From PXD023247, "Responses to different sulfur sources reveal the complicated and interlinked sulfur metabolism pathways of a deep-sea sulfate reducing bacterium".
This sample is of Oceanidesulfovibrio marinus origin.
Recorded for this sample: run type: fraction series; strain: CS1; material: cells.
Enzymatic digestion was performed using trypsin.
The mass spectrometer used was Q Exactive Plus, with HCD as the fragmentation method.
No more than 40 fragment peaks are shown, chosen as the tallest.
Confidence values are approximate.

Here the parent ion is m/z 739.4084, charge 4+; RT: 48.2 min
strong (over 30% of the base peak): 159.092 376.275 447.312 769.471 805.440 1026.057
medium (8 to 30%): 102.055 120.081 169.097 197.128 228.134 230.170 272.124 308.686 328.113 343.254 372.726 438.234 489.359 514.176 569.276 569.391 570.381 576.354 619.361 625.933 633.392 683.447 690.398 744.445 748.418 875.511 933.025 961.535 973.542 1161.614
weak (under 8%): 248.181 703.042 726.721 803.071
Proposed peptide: (tmt)-IVGAPLK(tmt)IDGDPDDGEVGDWAK(tmt)
Estimated probability: 0.99
Other possibilities: none close
PTMs: a TMT 6/10/11-plex tag on the N-terminus, a TMT 6/10/11-plex tag on K7 and a TMT 6/10/11-plex tag on K22; Formula: C124[13C]12H215N28[15N]3O41; Precursor mass error: +1.3 ppm; Intensity explained: 78%; Bonds covered: 15 of 21; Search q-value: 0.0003; From protein: Flavodoxin (DQK91_10335, A0A6P1ZH82); Observed mass: 2953.604 Da; Residues the ladder does not order: V2-A4, P5-K7, G10-D11, P12-D13
Peak identities:
447.312 y2
376.275 y1
159.092 immonium W
769.471 b11++
805.440 y5
1026.057 b16++
633.392 y3
683.447 b9++
230.170 intact tag
569.391 b7++
933.025 b14++
625.933 b8++
570.381 b4
1161.614 b19++
961.535 b15++
748.418 y4
228.134 int(VGA)
102.055 immonium E
308.686 y3-NH3++
343.254 b1
875.511 b13++
328.113 int(DPD)
169.097 int(AP)
514.176 int(PDDGE)
272.124 int(VGD)